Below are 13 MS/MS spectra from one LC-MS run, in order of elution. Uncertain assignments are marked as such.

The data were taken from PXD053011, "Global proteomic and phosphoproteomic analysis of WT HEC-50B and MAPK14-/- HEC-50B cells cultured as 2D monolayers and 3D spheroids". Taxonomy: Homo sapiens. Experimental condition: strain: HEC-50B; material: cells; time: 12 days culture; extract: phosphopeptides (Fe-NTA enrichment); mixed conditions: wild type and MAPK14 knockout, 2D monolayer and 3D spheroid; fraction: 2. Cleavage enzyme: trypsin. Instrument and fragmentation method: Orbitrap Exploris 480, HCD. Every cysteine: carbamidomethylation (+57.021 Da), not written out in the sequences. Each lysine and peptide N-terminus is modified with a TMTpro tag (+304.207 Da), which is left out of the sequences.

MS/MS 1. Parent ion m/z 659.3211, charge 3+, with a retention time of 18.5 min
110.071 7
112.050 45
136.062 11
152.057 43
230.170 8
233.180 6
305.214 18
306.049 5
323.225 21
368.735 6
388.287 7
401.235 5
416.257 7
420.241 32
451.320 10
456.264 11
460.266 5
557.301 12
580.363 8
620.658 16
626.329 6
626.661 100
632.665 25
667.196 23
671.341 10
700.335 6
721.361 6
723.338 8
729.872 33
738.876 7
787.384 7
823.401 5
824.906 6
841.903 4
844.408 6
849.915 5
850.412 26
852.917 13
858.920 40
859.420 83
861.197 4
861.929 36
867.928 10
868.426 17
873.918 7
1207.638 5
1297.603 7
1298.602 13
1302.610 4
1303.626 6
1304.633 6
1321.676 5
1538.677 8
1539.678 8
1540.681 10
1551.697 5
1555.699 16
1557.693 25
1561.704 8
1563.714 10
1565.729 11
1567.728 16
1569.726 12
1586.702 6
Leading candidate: DHNSSNNS[+79.9663]REK
Probability correct: 75%
Also possible: DHNSS[+79.9663]NNSREK [10%]; DHNS[+79.9663]SNNSREK [10%]
Precursor neutral mass: 1974.941 Da
Peaks accounted for for the leading candidate: 110.071 -> imm H, 305.214 -> whole tag, 368.735 -> y3^2+, 420.241 -> b1, 451.320 -> y1, 460.266 -> y5-H3PO4^2+, 557.301 -> b2, 580.363 -> y2, 626.661 -> precursor-H3PO4^3+, 671.341 -> b3, 729.872 -> y10-H3PO4^2+, 1207.638 -> y8-H3PO4, 1321.676 -> y9-H3PO4, 1539.678 -> y10-NH3, 1540.681 -> y10-NH3 13C

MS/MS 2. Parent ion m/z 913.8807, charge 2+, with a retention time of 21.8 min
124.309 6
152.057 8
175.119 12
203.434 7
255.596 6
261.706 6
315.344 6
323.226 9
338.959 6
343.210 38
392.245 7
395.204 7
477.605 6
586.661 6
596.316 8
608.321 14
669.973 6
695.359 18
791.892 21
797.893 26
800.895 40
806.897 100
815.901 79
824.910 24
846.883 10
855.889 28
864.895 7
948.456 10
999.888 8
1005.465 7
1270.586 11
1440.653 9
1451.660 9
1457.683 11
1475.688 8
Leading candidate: SSESPSSS[+79.9663]PSS[+79.9663]PAR
Probability correct: 35%
Also possible: SSESPS[+79.9663]SSPSS[+79.9663]PAR [20%]; SSESPSS[+79.9663]SPSS[+79.9663]PAR [20%]
Precursor neutral mass: 1825.747 Da
Peaks accounted for for the leading candidate: 175.119 -> y1, 343.210 -> y3, 392.245 -> b1, 596.316 -> y6-H3PO4, 608.321 -> b3, 695.359 -> b4, 864.895 -> precursor-H3PO4^2+, 948.456 -> b7-H2O

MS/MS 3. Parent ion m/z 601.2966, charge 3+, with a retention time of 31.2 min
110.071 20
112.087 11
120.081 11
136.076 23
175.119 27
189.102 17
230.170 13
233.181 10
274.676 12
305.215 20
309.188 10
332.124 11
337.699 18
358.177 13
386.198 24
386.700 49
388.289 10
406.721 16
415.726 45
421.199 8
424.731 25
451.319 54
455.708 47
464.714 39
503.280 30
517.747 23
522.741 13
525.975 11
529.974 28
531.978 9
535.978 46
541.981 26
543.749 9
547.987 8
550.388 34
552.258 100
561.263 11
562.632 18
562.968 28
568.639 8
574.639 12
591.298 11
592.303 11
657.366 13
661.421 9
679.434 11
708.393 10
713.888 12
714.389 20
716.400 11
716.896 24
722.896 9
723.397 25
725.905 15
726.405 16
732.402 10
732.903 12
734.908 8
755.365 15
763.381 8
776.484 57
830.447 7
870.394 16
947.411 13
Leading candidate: SRS[+79.9663]GS[+79.9663]SPEVK
Probability correct: 45%
Also possible: SRS[+79.9663]GSS[+79.9663]PEVK [35%]; S[+79.9663]RSGS[+79.9663]SPEVK [10%]; S[+79.9663]RSGSS[+79.9663]PEVK [10%]
Precursor neutral mass: 1800.868 Da
Peaks accounted for for the leading candidate: 112.087 -> imm R-NH3, 274.676 -> b2^2+, 305.215 -> whole tag, 309.188 -> b3-H3PO4^2+, 337.699 -> b4-H3PO4^2+, 358.177 -> b3^2+, 421.199 -> b5-H3PO4^2+, 451.319 -> y1, 464.714 -> b6-H3PO4^2+, 550.388 -> y2, 568.639 -> precursor-H3PO4^3+, 661.421 -> y3-H2O, 679.434 -> y3, 776.484 -> y4

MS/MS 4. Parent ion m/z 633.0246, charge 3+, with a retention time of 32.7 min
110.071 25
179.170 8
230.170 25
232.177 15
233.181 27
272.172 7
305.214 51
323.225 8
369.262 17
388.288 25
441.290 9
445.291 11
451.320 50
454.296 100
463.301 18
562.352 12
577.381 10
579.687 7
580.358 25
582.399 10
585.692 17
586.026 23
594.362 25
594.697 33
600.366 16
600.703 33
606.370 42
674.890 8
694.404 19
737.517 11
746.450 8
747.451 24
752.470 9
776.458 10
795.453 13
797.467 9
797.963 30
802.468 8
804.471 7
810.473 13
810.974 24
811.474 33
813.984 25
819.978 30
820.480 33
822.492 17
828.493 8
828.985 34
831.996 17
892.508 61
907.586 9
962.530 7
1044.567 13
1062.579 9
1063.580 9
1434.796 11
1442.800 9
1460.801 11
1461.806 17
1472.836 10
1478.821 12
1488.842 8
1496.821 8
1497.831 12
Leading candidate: KTS[+79.9663]PTNEK
Probability correct: 95%
Molecular formula: C61[13C]21H141N14[15N]6O27P
Bond coverage: 6 of 7
Precursor neutral mass: 1896.052 Da
Peaks accounted for: 305.214 -> whole tag, 369.262 -> b1^2+, 451.320 -> y1, 454.296 -> b3-H3PO4^2+, 562.352 -> y2-H2O, 580.358 -> y2, 600.366 -> precursor-H3PO4^3+, 600.703 -> precursor-H3PO4^3+ 13C, 674.890 -> b7-H3PO4^2+, 694.404 -> y3, 737.517 -> b1, 795.453 -> y4, 892.508 -> y5, 907.586 -> b3-H3PO4, 1062.579 -> y7-H3PO4, 1063.580 -> y7-H3PO4 13C

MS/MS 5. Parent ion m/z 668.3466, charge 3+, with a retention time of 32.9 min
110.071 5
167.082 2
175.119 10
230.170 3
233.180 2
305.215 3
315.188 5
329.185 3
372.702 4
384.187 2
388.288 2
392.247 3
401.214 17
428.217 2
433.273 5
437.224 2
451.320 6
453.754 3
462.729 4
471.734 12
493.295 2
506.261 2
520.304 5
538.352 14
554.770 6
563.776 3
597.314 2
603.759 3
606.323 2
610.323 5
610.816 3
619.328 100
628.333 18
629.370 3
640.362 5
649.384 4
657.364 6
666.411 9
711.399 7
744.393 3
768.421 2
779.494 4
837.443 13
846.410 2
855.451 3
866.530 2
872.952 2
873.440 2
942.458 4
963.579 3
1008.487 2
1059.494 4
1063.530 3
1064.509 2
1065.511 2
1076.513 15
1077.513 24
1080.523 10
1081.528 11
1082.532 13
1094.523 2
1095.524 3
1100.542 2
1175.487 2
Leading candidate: QSHSES[+79.9663]PSLQSK
Probability correct: 90%
Molecular formula: C69[13C]14H138N19[15N]4O31P
Bond coverage: 11 of 11
Precursor neutral mass: 2002.018 Da
Peaks accounted for: 110.071 -> imm H, 305.215 -> whole tag, 329.185 -> b3^2+, 372.702 -> b4^2+, 428.217 -> b5-H2O^2+, 433.273 -> b1, 437.224 -> b5^2+, 451.320 -> y1, 471.734 -> b6-H3PO4^2+, 520.304 -> b2, 538.352 -> y2, 563.776 -> b8-H3PO4^2+, 603.759 -> b8-H2O^2+, 629.370 -> a3, 649.384 -> y3-NH3, 657.364 -> b3, 666.411 -> y3, 744.393 -> b4, 779.494 -> y4, 866.530 -> y5, 873.440 -> b5, 942.458 -> b6-H3PO4, 963.579 -> y6

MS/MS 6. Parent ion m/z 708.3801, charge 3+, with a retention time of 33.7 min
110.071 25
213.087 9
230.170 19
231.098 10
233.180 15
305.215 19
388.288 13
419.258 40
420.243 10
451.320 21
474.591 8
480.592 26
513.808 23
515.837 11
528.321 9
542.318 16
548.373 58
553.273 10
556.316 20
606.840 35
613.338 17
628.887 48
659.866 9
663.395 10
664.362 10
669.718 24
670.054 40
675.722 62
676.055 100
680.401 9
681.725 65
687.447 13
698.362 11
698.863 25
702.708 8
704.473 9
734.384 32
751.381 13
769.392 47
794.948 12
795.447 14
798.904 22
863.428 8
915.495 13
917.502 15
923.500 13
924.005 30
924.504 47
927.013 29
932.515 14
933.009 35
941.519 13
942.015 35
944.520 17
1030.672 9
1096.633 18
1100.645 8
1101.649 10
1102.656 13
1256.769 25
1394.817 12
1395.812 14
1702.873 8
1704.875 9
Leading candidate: NHGSS[+79.9663]PEQVVRPK
Probability correct: 99%
Molecular formula: C76[13C]14H150N23[15N]4O29P
Bond coverage: 8 of 12
Precursor neutral mass: 2122.118 Da
Peaks accounted for: 110.071 -> imm H, 305.215 -> whole tag, 419.258 -> b1, 451.320 -> y1, 515.837 -> y6^2+, 528.321 -> a2, 548.373 -> y2, 556.316 -> b2, 613.338 -> b3, 628.887 -> y8^2+, 663.395 -> y9-H3PO4^2+, 675.722 -> precursor-H3PO4^3+, 676.055 -> precursor-H3PO4^3+ 13C, 687.447 -> y3-NH3, 702.708 -> precursor-NH3^3+, 704.473 -> y3, 769.392 -> b5-H3PO4, 1030.672 -> y6, 1256.769 -> y8, 1704.875 -> y12

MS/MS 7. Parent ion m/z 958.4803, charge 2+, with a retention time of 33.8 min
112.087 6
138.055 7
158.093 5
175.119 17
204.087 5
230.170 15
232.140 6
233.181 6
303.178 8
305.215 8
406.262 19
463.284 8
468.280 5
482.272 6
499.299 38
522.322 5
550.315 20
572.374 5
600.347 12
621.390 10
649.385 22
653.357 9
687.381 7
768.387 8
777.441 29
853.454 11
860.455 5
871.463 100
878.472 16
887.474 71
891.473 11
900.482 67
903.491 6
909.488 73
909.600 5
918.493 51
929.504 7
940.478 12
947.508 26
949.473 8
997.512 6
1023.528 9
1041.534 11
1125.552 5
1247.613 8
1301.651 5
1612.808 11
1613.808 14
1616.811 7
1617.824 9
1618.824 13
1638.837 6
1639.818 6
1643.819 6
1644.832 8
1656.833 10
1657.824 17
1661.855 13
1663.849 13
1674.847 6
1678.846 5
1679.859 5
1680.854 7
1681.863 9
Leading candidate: TGSVQTS[+79.9663]PSSTPVAGR
Probability correct: 95%
Molecular formula: C70[13C]7H132N21[15N]2O31P
Bond coverage: 12 of 15
Precursor neutral mass: 1914.946 Da
Peaks accounted for: 112.087 -> imm R-NH3, 158.093 -> y1-NH3, 175.119 -> y1, 232.140 -> y2, 303.178 -> y3, 305.215 -> whole tag, 406.262 -> b1, 463.284 -> b2, 482.272 -> y5-NH3, 499.299 -> y5, 522.322 -> a3, 550.315 -> b3, 600.347 -> y6, 621.390 -> a4, 649.385 -> b4, 687.381 -> y7, 777.441 -> b5, 853.454 -> y9-H2O, 871.463 -> y9, 909.488 -> precursor-H3PO4^2+, 940.478 -> y10-H3PO4, 947.508 -> b7-H3PO4, 949.473 -> precursor-H2O^2+, 1041.534 -> y11-H3PO4

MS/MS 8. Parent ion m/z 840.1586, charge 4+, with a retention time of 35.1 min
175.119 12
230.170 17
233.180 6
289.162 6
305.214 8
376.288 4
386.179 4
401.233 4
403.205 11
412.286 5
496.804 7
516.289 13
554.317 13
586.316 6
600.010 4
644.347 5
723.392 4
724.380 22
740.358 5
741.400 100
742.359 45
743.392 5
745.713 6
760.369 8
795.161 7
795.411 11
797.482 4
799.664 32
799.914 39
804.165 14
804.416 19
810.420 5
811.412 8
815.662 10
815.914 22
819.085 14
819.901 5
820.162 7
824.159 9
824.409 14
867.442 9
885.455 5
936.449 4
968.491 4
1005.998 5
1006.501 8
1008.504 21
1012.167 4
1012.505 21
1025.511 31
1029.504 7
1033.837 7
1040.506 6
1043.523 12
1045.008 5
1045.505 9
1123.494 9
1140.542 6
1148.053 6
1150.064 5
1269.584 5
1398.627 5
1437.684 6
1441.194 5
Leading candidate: GM[+15.9949]KDDKEEEEDGTGS[+79.9663]PQLNNR
Probability correct: 85%
Also possible: GM[+15.9949]KDDKEEEEDGT[+79.9663]GSPQLNNR [15%]
Molecular formula: C116[13C]21H225N32[15N]6O54PS
Bond coverage: 8 of 20
Precursor neutral mass: 3356.605 Da
Peaks accounted for for the leading candidate: 175.119 -> y1, 289.162 -> y2, 305.214 -> whole tag, 386.179 -> y3-NH3, 403.205 -> y3, 516.289 -> y4, 586.316 -> b5^2+, 644.347 -> y5, 724.380 -> y6-NH3, 741.400 -> y6, 745.713 -> b11^3+, 810.420 -> y7-H3PO4, 815.662 -> precursor-H3PO4^4+, 815.914 -> precursor-H3PO4^4+ 13C, 824.159 -> precursor-CH4SO^4+, 824.409 -> precursor-CH4SO^4+ 13C, 867.442 -> y8-H3PO4, 968.491 -> y9-H3PO4, 1025.511 -> y10-H3PO4, 1045.008 -> y16-H3PO4^2+, 1045.505 -> y16-H3PO4^2+ 13C, 1123.494 -> y10, 1140.542 -> y11-H3PO4, 1269.584 -> y12-H3PO4, 1398.627 -> y13-H3PO4

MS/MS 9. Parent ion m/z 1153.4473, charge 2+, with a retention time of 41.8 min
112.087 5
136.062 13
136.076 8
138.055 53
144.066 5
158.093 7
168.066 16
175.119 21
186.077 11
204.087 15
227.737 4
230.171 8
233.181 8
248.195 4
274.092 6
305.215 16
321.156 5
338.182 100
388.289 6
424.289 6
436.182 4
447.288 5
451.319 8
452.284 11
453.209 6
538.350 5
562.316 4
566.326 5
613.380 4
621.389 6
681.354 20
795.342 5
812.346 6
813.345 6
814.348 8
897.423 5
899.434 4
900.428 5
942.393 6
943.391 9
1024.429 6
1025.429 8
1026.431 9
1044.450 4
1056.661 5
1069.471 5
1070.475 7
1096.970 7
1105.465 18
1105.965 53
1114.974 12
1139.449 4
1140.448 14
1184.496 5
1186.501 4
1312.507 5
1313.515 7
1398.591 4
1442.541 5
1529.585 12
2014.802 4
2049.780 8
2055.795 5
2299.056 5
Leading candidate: FNDSEGDDT[+79.9663]EETEDYR
Probability correct: 90%
Also possible: FNDSEGDDTEET[+79.9663]EDYR [5%]
Molecular formula: C85[13C]7H134N21[15N]2O44P
Bond coverage: 10 of 15
Precursor neutral mass: 2304.880 Da
Peaks accounted for for the leading candidate: 112.087 -> imm R-NH3, 136.076 -> imm Y, 158.093 -> y1-NH3, 175.119 -> y1, 305.215 -> whole tag, 321.156 -> y2-NH3, 338.182 -> y2, 424.289 -> a1, 436.182 -> y3-NH3, 452.284 -> b1, 453.209 -> y3, 566.326 -> b2, 681.354 -> b3, 812.346 -> y6, 897.423 -> b5, 1024.429 -> y8-H3PO4, 1025.429 -> y8-H3PO4 13C, 1026.431 -> y8-H3PO4 13C2, 1069.471 -> b7, 1139.449 -> y9-H3PO4, 1184.496 -> b8

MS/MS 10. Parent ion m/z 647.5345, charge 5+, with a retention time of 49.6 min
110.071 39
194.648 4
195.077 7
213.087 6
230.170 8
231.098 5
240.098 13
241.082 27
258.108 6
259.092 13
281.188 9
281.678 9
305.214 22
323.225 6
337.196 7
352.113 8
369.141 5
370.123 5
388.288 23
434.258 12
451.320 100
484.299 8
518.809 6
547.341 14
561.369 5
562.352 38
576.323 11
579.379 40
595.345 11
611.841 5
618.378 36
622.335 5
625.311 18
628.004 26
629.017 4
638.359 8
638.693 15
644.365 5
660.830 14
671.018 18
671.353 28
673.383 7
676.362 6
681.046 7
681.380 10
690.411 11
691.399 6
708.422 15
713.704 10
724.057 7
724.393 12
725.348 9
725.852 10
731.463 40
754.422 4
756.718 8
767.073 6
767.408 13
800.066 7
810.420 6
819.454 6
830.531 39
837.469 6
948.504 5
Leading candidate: EIAIVHS[+79.9663]DAEKEQEEEEQK
Probability correct: 99%
Molecular formula: C117[13C]21H225N28[15N]6O51P
Bond coverage: 17 of 18
Precursor neutral mass: 3232.636 Da
Peaks accounted for: 110.071 -> imm H, 231.098 -> int EE-CO, 240.098 -> int EQ-H2O, 241.082 -> int EE-H2O, 258.108 -> int EQ, 259.092 -> int EE, 281.678 -> y2-NH3^2+, 305.214 -> whole tag, 434.258 -> b1, 451.320 -> y1, 484.299 -> b6^2+, 518.809 -> b7-H3PO4^2+, 547.341 -> b2, 561.369 -> y2-H2O, 562.352 -> y2-NH3, 576.323 -> b8-H3PO4^2+, 579.379 -> y2, 611.841 -> b9-H3PO4^2+, 618.378 -> b3, 625.311 -> b8^2+, 628.004 -> b11^3+, 660.830 -> b9^2+, 671.018 -> b12^3+, 671.353 -> b12^3+ 13C, 676.362 -> b10-H3PO4^2+, 690.411 -> y3-H2O, 691.399 -> y3-NH3, 708.422 -> y3, 713.704 -> b13^3+, 725.348 -> b10^2+, 725.852 -> b10^2+ 13C, 731.463 -> b4, 756.718 -> b14^3+, 819.454 -> y4-H2O, 830.531 -> b5, 837.469 -> y4, 948.504 -> y5-H2O

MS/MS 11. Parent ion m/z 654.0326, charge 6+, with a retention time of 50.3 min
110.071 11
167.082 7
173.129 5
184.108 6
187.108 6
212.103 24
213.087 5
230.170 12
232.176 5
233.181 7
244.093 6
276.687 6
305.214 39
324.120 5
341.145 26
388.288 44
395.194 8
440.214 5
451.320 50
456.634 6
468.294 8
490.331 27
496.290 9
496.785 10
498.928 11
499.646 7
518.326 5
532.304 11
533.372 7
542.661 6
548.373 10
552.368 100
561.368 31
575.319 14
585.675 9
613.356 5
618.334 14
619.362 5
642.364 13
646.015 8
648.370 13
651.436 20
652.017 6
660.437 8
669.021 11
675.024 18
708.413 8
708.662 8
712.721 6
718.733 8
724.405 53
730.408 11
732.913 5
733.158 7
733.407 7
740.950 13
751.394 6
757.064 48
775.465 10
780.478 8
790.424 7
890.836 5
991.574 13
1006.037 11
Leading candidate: KES[+79.9663]KEEETSIDVAGKPNEVTK
Probability correct: 70%
Also possible: KESKEEETS[+79.9663]IDVAGKPNEVTK [20%]; KESKEEET[+79.9663]SIDVAGKPNEVTK [10%]
Precursor neutral mass: 3918.152 Da
Peaks accounted for for the leading candidate: 276.687 -> y2^2+, 305.214 -> whole tag, 341.145 -> int PNE, 440.214 -> int PNEV, 451.320 -> y1, 468.294 -> b3-H3PO4^2+, 496.290 -> y6^2+, 532.304 -> b5^3+, 552.368 -> y2, 561.368 -> int AGK, 575.319 -> b6^3+, 618.334 -> b7^3+, 651.436 -> y3, 652.017 -> b8^3+, 660.437 -> int VAGK, 740.950 -> y8^2+, 757.064 -> b11^3+, 780.478 -> y4, 991.574 -> y6

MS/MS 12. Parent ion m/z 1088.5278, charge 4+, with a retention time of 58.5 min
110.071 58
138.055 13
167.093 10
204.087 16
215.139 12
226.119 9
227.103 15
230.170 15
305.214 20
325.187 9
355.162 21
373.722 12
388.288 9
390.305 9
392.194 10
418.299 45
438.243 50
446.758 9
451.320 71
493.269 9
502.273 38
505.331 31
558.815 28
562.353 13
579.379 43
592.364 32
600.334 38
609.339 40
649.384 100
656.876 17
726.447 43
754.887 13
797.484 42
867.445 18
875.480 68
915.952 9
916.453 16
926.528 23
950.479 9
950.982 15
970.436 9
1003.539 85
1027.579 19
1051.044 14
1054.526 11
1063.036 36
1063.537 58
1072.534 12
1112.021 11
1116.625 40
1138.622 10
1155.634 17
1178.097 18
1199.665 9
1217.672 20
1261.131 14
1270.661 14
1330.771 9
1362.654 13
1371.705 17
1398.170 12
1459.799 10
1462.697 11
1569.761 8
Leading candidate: LSSGPEQITLEASSTEGHPGAPS[+79.9663]PQHTDQTEAFQK
Probability correct: 98%
Molecular formula: C171[13C]14H291N46[15N]4O68P
Bond coverage: 21 of 34
Precursor neutral mass: 4350.082 Da
Peaks accounted for: 110.071 -> imm H, 215.139 -> int IT, 226.119 -> int PQ, 227.103 -> int PE, 305.214 -> whole tag, 355.162 -> int PEQ, 390.305 -> a1, 418.299 -> b1, 451.320 -> y1, 505.331 -> b2, 562.353 -> y2-NH3, 579.379 -> y2, 592.364 -> b3, 649.384 -> b4, 726.447 -> y3, 754.887 -> y10^2+, 797.484 -> y4, 867.445 -> y12^2+, 875.480 -> b6, 926.528 -> y5, 950.479 -> y14-H3PO4^2+, 950.982 -> y14-H3PO4^2+ 13C, 1003.539 -> b7, 1027.579 -> y6, 1063.036 -> y17-H3PO4^2+, 1063.537 -> y17-H3PO4^2+ 13C, 1112.021 -> y17^2+, 1116.625 -> b8, 1155.634 -> y7, 1199.665 -> b9-H2O, 1217.672 -> b9, 1270.661 -> y8, 1371.705 -> y9, 1459.799 -> b11

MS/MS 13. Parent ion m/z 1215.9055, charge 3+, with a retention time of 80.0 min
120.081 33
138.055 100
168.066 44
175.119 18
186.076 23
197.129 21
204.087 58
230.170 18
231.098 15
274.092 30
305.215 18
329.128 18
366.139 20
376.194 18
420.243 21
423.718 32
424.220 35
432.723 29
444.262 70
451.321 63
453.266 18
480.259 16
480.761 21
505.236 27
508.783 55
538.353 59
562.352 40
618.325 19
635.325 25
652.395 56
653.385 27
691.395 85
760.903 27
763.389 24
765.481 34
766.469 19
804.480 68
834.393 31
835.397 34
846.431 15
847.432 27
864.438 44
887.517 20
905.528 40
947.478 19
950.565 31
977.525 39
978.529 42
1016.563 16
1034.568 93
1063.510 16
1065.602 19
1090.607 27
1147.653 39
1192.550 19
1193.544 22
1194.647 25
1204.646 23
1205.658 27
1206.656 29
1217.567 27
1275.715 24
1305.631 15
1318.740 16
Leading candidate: DSQQTLINIPS[+79.9663]LNDSDSEIEDISEIESNR
Probability correct: 30%
Also possible: DSQQTLINIPSLNDSDS[+79.9663]EIEDISEIESNR [30%]; DSQQTLINIPSLNDS[+79.9663]DSEIEDISEIESNR [30%]
Precursor neutral mass: 3644.695 Da
Peaks accounted for for the leading candidate: 175.119 -> y1, 305.215 -> whole tag, 376.194 -> y3, 420.243 -> b1, 505.236 -> y4, 618.325 -> y5, 635.325 -> b3, 763.389 -> b4, 834.393 -> y7, 846.431 -> b5-H2O, 864.438 -> b5, 947.478 -> y8, 977.525 -> b6, 978.529 -> b6 13C, 1090.607 -> b7, 1204.646 -> b8, 1205.658 -> b8 13C, 1206.656 -> b8 13C2